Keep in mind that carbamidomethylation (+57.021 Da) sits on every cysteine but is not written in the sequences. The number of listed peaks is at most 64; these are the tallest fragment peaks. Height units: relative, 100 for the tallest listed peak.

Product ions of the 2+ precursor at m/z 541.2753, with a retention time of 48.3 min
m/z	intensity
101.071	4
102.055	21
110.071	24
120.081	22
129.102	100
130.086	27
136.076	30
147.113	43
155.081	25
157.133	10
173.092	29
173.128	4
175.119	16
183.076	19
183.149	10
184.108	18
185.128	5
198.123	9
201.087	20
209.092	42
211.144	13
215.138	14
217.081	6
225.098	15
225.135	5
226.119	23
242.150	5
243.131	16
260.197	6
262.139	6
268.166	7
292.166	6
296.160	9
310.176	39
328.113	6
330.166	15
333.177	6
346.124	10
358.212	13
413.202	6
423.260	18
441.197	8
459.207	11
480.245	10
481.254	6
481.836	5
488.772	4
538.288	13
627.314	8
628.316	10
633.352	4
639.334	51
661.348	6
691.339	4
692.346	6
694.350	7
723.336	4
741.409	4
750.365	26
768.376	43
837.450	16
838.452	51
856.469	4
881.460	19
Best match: EALETDLYK
Estimated probability: 0.99
Chemical formula: C48H76N10O18 | Theoretical neutral mass: 1080.5339 Da | Precursor mass error: +2.0 ppm | Bond coverage: 7 of 8 | Source protein: DNA repair protein XRCC4 (XRCC4, Q13426) | Organism: Homo sapiens | Residues whose order the peaks leave open: E1-A2
Explained peaks:
102.055  a1
129.102  y1-H2O
130.086  y1-NH3
136.076  Imm-Y
147.113  y1
173.092  a2
183.076  b2-H2O
201.087  b2
292.166  y2-H2O
296.160  b3-H2O
310.176  y2
328.113  internal ETD-H2O
330.166  internal TDL
346.124  internal ETD
423.260  y3
459.207  internal LETD
538.288  y4
639.334  y5
750.365  y6-H2O
768.376  y6
881.460  y7

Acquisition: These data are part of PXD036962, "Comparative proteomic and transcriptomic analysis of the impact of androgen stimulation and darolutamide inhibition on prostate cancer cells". Sample species: Homo sapiens. Sample conditions: strain: VCaP; material: prostate cancer cell line. Protein digestion was performed with trypsin. Instrument: Q Exactive Plus, HCD.